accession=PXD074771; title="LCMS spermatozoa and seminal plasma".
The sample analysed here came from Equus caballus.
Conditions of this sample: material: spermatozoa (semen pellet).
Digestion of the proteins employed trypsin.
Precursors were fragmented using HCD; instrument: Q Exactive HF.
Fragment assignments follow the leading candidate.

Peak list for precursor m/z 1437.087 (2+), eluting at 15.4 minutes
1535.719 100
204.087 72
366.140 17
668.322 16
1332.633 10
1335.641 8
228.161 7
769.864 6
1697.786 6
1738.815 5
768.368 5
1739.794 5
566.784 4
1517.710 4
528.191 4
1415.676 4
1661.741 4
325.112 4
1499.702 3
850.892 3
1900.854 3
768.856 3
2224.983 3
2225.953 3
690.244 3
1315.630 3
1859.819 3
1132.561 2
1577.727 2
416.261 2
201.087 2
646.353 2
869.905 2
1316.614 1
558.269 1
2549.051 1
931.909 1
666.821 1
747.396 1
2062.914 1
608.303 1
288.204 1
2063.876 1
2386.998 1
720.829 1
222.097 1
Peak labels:
Y1: 1535.719
HexNAc oxonium: 204.087
HexHexNAc oxonium: 366.140
Y0: 1332.633
Y2: 1738.815
Y1^2: 768.368
y10^2: 566.784
Hex2HexNAc oxonium: 528.191
Y3: 1900.854
y10: 1132.561
y3: 416.261
b2: 201.087
y5: 646.353
Y2^2: 869.905
y10-NH3^2: 558.269
Y0^2: 666.821
y6: 747.396
Y4: 2062.914
y2: 288.204
Shortlist: {"AEPSSN[Glycan:HexNAc2Hex7]TTEQIR": "fairly confident, 90%"}
Mods: an N-glycan of composition HexNAc2Hex7 on N6
Chemical formula: C111H185N19O68
Monoisotopic mass: 2872.1602 Da
Cleavages seen: 5 of 11
Source protein: Superoxide dismutase [Cu-Zn] (SOD3, A0A9L0SUY6)
Protein positions: 77-88
Precursor neutral mass: 2872.159 Da